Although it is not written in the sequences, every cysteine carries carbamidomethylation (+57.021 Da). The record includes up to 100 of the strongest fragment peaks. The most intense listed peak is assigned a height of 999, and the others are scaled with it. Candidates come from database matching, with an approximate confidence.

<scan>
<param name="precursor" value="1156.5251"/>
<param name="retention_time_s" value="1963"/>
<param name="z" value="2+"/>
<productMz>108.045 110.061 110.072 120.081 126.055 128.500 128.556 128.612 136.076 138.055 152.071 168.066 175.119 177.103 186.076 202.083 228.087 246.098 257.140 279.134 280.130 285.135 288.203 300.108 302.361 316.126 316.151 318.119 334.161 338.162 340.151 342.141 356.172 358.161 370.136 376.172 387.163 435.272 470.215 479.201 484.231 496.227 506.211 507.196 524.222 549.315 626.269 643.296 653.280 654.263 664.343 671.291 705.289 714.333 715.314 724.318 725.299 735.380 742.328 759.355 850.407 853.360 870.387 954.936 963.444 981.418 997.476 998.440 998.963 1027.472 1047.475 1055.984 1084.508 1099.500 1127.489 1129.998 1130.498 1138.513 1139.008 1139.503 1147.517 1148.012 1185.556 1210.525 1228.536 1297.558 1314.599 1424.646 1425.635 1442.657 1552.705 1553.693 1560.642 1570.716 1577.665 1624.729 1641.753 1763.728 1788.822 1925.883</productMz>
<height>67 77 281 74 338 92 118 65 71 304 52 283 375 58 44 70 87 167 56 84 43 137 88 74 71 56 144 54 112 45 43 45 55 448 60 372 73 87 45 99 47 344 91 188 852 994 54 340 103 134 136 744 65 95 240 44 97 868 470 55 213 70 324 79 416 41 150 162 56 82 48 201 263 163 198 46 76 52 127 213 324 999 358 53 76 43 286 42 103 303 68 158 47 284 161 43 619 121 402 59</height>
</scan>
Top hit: NSGGAHFAQQETSFDADNFLR, probability 99%
Molecular formula: C99H142N30O35
Monoisotopic mass: 2311.0254 Da
Precursor mass error: +4.4 ppm
Explained intensity: 76%
Bonds covered: 20 of 20
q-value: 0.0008
Neutral mass: 2311.036 Da
Peak assignments: 175.12: y1 +R, 288.20: y2 +L, 435.27: y3 +F, 549.32: y4 +N, 664.34: y5 +D, 735.38: y6 +A, 850.41: y7 +D, 997.48: y8 +F, 1084.51: y9 +S, 1185.56: y10 +T, 1314.60: y11 +E, 1442.66: y12 +Q, 1570.72: y13 +Q, 1641.75: y14 +A, 1788.82: y15 +F, 1925.88: y16 +H, 963.44: y16²⁺, 998.96: y17²⁺ +A, 1027.47: y18²⁺ +G, 1055.98: y19²⁺ +G, 1099.50: y20²⁺ +S, 202.08: b2 +NS, 316.13: b4 +GG, 387.16: b5 +A, 524.22: b6 +H, 671.29: b7 +F, 742.33: b8 +A, 870.39: b9 +Q, 998.44: b10 +Q, 1127.49: b11 +E, 1228.54: b12 +T, 1577.67: b15 +SFD, 1763.73: b17 +AD, 1424.65: y12-H2O, 1425.64: y12-NH3, 1552.71: y13-H2O, 1553.69: y13-NH3, 1624.73: y14-NH3, 954.94: y16-NH3²⁺, 1047.48: y19-NH3²⁺, 370.14: b5-NH3, 506.21: b6-H2O, 507.20: b6-NH3, 653.28: b7-H2O, 654.26: b7-NH3, 724.32: b8-H2O, 725.30: b8-NH3, 853.36: b9-NH3, 981.42: b10-NH3, 1210.53: b12-H2O, 1297.56: b13-H2O, 1560.64: b15-NH3, 496.23: a6, 643.30: a7, 714.33: a8, 1147.52: precursor-H2O²⁺, 1148.01: precursor-NH3²⁺, 257.14: internal HF-CO, 285.14: internal HF, 356.17: internal AHF, 484.23: internal HFAQ, 110.07: imm H, 120.08: imm F

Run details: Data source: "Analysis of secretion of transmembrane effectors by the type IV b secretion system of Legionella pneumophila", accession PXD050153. Sample source (organism): Legionella pneumophila. The study asks how transmembrane-domain effectors of Legionella pneumophila are secreted by the type IVb (Dot/Icm) secretion system. Bacterial crude membranes were separated on a sucrose density gradient into 12 fractions, and fractions were analysed by in-gel digestion and LC-MS/MS to profile effector localisation. Some inner membrane samples were urea-extracted before analysis. Digestion of the proteins employed trypsin. Instrument and fragmentation method: Q Exactive, HCD.